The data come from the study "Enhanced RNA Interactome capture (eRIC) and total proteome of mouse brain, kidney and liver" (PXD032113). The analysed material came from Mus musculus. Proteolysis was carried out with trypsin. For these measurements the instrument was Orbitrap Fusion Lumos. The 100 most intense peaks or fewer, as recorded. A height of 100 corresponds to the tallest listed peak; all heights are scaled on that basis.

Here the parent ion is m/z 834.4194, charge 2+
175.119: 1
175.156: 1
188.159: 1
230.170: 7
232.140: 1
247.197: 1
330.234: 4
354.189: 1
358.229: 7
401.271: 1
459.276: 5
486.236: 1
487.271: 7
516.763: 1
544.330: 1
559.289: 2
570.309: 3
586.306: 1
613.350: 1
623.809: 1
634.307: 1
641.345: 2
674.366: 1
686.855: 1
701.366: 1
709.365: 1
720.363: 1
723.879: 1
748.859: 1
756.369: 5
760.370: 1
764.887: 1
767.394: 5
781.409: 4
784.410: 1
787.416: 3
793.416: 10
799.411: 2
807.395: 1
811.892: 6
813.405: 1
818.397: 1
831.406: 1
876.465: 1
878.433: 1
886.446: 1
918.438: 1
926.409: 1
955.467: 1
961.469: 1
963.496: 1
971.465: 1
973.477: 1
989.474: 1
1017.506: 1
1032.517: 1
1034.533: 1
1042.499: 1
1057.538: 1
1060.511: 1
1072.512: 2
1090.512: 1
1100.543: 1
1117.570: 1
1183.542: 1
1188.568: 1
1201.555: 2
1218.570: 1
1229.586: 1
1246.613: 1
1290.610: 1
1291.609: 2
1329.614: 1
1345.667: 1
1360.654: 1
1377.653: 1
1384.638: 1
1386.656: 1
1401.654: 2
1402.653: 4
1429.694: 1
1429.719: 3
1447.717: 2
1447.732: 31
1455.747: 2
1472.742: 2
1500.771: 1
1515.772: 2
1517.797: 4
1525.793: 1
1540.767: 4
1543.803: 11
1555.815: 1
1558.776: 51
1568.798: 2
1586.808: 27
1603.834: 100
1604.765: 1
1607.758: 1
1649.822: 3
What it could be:
#1 [TMT6plex]-QEM[Oxidation]ASASSSQR[Dimethyl]GR (speculative)
Fragment ions:
- 175.119: y(1)
- 230.170: cleaved tag
- 232.140: y(2)
- 330.234: a(1)
- 358.229: b(1)
- 459.276: a(2)
- 487.271: b(2)
- 544.330: y(4)
- 570.309: b(3)-64
- 613.350: y(5)-18
- 634.307: b(3)
- 641.345: b(4)-64
- 701.366: y(6)-17
- 787.416: y(7)-18
- 799.411: b(6)-64
- 876.465: y(8)
- 886.446: b(7)-64
- 963.496: y(9)
- 973.477: b(8)-64
- 1017.506: y(10)-17
- 1034.533: y(10)
- 1060.511: b(9)-64
- 1117.570: y(11)-64
- 1188.568: b(10)-64
- 1246.613: y(12)-64
- 1429.719: b(12)-64